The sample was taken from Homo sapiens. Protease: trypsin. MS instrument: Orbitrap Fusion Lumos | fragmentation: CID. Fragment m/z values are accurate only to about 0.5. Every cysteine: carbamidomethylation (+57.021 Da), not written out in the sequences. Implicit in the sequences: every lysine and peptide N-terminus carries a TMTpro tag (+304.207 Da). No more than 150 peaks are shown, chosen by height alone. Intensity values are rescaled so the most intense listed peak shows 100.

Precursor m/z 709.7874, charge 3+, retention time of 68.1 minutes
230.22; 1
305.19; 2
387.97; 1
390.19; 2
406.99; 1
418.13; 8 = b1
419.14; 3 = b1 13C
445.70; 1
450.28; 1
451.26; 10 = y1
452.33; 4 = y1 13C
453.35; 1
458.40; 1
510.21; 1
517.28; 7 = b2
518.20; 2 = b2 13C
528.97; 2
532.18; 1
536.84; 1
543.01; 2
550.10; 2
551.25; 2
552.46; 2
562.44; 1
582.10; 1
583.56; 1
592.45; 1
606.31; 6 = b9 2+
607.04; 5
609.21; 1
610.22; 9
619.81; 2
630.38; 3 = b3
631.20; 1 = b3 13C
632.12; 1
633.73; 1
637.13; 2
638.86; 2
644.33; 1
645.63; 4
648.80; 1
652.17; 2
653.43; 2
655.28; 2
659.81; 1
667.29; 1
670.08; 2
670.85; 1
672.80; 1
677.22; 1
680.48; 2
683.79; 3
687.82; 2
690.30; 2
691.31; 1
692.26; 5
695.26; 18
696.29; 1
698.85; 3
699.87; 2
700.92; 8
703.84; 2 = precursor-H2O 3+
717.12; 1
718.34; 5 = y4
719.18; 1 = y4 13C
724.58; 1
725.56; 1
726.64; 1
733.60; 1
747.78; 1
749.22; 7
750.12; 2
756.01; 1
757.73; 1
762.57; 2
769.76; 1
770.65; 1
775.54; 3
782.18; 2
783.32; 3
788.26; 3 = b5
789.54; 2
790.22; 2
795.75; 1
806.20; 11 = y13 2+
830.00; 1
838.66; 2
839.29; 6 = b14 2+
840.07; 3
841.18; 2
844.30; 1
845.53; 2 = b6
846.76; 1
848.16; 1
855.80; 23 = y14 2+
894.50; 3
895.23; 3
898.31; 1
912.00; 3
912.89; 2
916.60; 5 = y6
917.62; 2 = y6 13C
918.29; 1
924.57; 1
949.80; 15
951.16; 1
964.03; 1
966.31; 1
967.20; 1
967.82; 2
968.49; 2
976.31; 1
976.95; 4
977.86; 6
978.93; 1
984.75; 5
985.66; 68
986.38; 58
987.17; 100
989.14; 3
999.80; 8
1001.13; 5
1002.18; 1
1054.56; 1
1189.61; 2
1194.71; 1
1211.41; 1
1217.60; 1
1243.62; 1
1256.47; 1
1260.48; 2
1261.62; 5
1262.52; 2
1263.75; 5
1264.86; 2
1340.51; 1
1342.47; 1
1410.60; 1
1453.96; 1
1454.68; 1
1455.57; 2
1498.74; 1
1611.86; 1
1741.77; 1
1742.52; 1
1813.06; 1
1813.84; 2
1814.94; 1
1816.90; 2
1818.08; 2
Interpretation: LVLSAGPLRPTPAVK [secure, 99%]
Molecular formula: C86[13C]14H173N21[15N]4O24
Monoisotopic mass: 2126.3436 Da
Precursor mass error: -1.5 ppm
Intensity explained: 17%
Backbone bonds with an ion: 8 of 14
Protein match: Trans-2,3-enoyl-CoA reductase-like (TECRL, Q5HYJ1)